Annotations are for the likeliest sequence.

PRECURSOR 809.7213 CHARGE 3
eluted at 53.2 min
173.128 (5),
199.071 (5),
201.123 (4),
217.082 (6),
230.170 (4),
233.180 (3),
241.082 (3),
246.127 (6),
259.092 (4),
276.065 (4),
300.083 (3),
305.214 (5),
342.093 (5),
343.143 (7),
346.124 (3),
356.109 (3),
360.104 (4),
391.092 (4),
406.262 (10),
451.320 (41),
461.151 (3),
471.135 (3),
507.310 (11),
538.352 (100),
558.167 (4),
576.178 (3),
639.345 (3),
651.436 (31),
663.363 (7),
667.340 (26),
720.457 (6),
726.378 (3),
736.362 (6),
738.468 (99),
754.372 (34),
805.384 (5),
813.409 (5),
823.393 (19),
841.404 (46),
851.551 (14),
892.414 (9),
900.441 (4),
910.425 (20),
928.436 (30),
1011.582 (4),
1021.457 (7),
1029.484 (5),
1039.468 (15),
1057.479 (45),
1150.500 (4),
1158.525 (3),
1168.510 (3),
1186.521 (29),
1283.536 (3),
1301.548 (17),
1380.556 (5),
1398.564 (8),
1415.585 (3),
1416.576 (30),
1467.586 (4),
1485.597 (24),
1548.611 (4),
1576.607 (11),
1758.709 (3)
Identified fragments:
451.32	y1
538.35	y2
651.44	y3
738.47	y4
851.55	y5
1011.58	y6
406.26	b1
507.31	b2
667.34	b3
754.37	b4
841.40	b5
928.44	b6
1057.48	b7
1186.52	b8
1301.55	b9
1416.58	b10
1576.61	b11
720.46	y4-H2O
736.36	b4-H2O
823.39	b5-H2O
910.43	b6-H2O
1039.47	b7-H2O
1168.51	b8-H2O
1283.54	b9-H2O
1398.56	b10-H2O
1758.71	b13-H2O
639.35	a3
726.38	a4
813.41	a5
900.44	a6
1029.48	a7
1158.53	a8
1548.61	a11
173.13	internal-IS-CO
199.07	internal-SE-H2O
201.12	internal-IS
217.08	internal-SE
241.08	internal-EE-H2O
259.09	internal-EE
276.07	internal-DC[Carbamidomethyl]
342.09	internal-EDD-H2O
346.12	internal-SEE
360.10	internal-EDD
391.09	internal-DDC[Carbamidomethyl]
461.15	internal-SEED
305.21	intact tag
Match: [TMTpro]-TTC[Carbamidomethyl]SSSEEDDC[Carbamidomethyl]ISLSK[TMTpro], probability 99%
Modified residues: a TMTpro tag on the N-terminus, carbamidomethylation on C3, carbamidomethylation on C11 and a TMTpro tag on K16
Formula: C85[13C]14H165N21[15N]4O40S2
Matched intensity: 88%

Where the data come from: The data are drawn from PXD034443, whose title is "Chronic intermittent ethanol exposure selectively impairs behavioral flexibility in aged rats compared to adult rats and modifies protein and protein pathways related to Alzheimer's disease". Material from Rattus norvegicus was analysed. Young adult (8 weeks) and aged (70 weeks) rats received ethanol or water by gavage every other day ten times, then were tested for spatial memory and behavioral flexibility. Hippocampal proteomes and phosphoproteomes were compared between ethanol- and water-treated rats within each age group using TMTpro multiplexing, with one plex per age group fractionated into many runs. Experimental condition: material: hippocampus; time: aged (70 weeks old at start); tmt mix: ethanol gavage and water gavage rats; fraction: 15. The protease here was trypsin. Measurements were performed with Q Exactive HF as the instrument.